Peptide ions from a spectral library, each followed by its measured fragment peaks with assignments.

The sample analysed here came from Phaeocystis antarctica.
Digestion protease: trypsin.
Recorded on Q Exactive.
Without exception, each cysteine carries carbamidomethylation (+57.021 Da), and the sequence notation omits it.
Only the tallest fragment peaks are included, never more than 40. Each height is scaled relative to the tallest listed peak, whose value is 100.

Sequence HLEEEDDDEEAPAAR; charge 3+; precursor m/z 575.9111
129.102 9
136.075 9
152.057 11
175.119 15 y1
207.626 30 y4^2+
223.156 25 a2
240.136 7 internal APA
251.150 40 b2
317.194 9 y3
362.181 15 b3-18
414.246 100 y4
485.286 47 y5
614.323 40 y6
638.272 10 b5
747.326 13
983.363 34 b8
1112.402 13 b9
Estimated confidence: near certain, 99%

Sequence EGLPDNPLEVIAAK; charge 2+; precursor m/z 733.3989
101.072 15
120.081 41
129.102 51 y1-18
136.076 12
147.113 14 y1
169.061 17 b2-18
175.119 40
183.113 11
185.092 15
187.071 45 b2
200.139 15 y2-18
202.081 10
213.087 35
217.133 11
218.150 12 y2
228.134 23
235.108 11
245.129 15
263.102 9
289.186 17 y3
306.160 11
327.130 39 internal PDN
343.161 19
402.270 14 y4
439.257 11 internal PLEV
533.255 21
550.281 100
575.315 10 y11-17^2+
583.825 32 y11^2+
678.335 14
748.350 10
765.374 49
840.520 38 y8
862.389 22
879.414 62
954.563 15 y9
1069.586 11 y10
1090.507 11
1166.638 21 y11
1204.548 19
Estimated confidence: near certain, 99%